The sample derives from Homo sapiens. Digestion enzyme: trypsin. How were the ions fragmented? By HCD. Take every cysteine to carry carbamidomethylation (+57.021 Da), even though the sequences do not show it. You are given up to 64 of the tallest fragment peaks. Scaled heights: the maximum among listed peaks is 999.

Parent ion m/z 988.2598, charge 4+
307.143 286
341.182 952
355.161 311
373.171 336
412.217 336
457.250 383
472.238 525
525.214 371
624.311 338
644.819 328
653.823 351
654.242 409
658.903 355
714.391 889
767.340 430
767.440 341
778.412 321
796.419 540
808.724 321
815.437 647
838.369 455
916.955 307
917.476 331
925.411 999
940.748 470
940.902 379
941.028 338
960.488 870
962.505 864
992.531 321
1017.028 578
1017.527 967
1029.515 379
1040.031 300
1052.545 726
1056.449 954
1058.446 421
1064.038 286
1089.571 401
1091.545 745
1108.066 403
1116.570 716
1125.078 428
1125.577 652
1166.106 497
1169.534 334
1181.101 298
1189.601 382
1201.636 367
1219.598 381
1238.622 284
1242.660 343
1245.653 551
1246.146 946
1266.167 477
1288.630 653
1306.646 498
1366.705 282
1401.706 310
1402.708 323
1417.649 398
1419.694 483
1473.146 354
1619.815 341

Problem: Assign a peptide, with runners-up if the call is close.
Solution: [+43.0058]-SRGIGTVTFEQSIEAVQAISMFNGQLLFDRPMHVK, probability 0.99

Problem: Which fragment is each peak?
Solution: 1017.527 -> y17++ isotope | 714.391 -> b7 | 960.488 -> y16++ | 962.505 -> b9 | 1091.545 -> b10 | 1052.545 -> y18++ | 1116.570 -> y19++ | 1288.630 -> b12-H2O | 1125.577 -> y9-NH3 | 815.437 -> b8 | 1017.028 -> y17++ | 1306.646 -> b12 | 1166.106 -> y20++ | 1266.167 -> y22++ | 1125.078 -> b21++ | 1108.066 -> y19-NH3++ | 457.250 -> b4 | 1189.601 -> b22-H2O++ | 1219.598 -> b11 | 1029.515 -> y8 | 1201.636 -> y21++ | 653.823 -> b12++ | 767.440 -> y6 | 1619.815 -> b15 | 644.819 -> b12-H2O++ | 1402.708 -> b13-NH3 | 1401.706 -> b13-H2O | 916.955 -> y15++ | 1366.705 -> y11-NH3

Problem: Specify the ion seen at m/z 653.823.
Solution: m/z: 653.823 | Ion: b12++ | Description: the first 12 residues (SRGIGTVTFEQS), charge 2+

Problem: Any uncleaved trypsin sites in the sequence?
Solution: The count is 1, after R2.

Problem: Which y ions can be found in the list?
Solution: y6, y8, y15, y16, y17, y18, y19, y20, y21 and y22.

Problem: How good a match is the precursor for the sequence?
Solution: The m/z should be 988.2567 in theory, so the error is +3.1 ppm.